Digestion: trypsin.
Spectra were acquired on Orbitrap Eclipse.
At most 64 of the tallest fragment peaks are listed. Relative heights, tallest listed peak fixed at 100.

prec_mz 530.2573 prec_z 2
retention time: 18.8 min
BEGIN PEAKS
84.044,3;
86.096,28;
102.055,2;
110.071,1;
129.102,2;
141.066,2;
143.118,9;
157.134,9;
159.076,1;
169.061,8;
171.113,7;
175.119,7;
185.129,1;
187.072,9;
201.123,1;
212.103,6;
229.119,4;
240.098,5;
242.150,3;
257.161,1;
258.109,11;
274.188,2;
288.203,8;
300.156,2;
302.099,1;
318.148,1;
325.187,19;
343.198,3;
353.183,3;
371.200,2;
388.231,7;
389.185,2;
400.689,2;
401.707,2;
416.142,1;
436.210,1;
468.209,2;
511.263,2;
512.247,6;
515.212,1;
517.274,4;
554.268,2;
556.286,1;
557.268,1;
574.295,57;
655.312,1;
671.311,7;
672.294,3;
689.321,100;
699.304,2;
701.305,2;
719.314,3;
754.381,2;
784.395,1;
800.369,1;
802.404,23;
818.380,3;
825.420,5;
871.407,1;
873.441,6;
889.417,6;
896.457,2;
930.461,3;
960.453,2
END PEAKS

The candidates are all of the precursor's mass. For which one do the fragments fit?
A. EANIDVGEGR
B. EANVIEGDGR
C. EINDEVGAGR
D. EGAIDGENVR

D

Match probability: 99%
Identified fragments: 689.321 [y6], 574.295 [y5], 86.096 [immonium L/I], 802.404 [y7], 258.109 [b3], 157.134 [int. AI-CO], 187.072 [b2], 169.061 [b2-H2O], 175.119 [y1], 671.311 [y6-H2O], 388.231 [y3], 873.441 [y8], 240.098 [b3-H2O], 229.119 [int. ID], 517.274 [y4], 242.150 [int. GAI], 353.183 [b4-H2O], 930.461 [y9], 84.044 [immonium E-H2O], 401.707 [y7^2+], 274.188 [y2], 371.200 [y3-NH3], 300.156 [int. AID], 468.209 [b5-H2O], 102.055 [a1], 159.076 [a2], 557.268 [y5-NH3], 302.099 [int. DGE], 257.161 [y2-NH3], 556.286 [y5-H2O], 784.395 [y7-H2O], 201.123 [int. ID-CO], 416.142 [int. DGEN], 185.129 [int. AI]